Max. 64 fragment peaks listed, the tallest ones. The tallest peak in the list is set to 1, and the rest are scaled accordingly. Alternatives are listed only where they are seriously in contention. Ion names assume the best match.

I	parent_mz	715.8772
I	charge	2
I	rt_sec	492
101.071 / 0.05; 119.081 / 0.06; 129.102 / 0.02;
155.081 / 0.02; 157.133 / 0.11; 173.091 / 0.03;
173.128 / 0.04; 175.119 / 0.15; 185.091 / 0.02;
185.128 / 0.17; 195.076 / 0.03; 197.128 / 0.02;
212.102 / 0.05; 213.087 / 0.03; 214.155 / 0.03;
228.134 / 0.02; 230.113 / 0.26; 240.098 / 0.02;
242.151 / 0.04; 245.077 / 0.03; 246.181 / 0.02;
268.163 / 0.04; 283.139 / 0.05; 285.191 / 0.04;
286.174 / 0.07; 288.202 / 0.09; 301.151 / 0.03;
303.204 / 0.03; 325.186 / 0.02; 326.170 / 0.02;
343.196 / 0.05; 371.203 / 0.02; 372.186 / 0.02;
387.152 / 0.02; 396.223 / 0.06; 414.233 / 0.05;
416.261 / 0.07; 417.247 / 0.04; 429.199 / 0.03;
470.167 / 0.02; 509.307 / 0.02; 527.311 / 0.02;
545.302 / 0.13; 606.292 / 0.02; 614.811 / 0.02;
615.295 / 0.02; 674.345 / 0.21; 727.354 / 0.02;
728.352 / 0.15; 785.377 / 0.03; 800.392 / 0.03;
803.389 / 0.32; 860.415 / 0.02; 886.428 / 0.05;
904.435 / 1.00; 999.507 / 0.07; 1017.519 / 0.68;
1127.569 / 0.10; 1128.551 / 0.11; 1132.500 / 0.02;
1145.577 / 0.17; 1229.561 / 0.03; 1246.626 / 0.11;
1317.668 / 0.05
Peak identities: {"y1 +R": 175.12, "y2 +I": 288.20, "y3 +Q": 416.26, "y4 +E": 545.30, "y5 +E": 674.35, "y6 +E": 803.39, "y7 +T": 904.44, "y8 +L": 1017.52, "y9 +Q": 1145.58, "y10 +T": 1246.63, "y11 +A": 1317.67, "b2 +LA": 185.13, "b3 +T": 286.17, "b4 +Q": 414.23, "y6-H2O": 785.38, "y7-H2O": 886.43, "y8-H2O": 999.51, "y9-H2O": 1127.57, "y9-NH3": 1128.55, "y10-H2O++": 614.81, "b3-H2O": 268.16, "b4-H2O": 396.22, "b5-H2O": 509.31, "a2": 157.13, "internal AT-H2O": 155.08, "internal AT": 173.09, "internal TQ-H2O": 212.10, "internal QL-CO": 214.16, "internal TQ": 230.11, "internal QL": 242.15, "internal ATQ-H2O": 283.14, "internal ATQ": 301.15, "internal TQL-H2O": 325.19, "internal TQL": 343.20, "internal EEQ": 387.15, "Q immonium": 101.07}
Suggested sequence: LATQLTEEEQIR
Conf.: 99%
PTMs: none
Chemical formula: C60H103N17O23
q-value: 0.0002
Observed mass: 1429.740 Da

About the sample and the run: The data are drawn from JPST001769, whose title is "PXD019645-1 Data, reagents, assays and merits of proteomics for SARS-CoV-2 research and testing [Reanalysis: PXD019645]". The sample was digested using trypsin. Instrument = Orbitrap Fusion Lumos.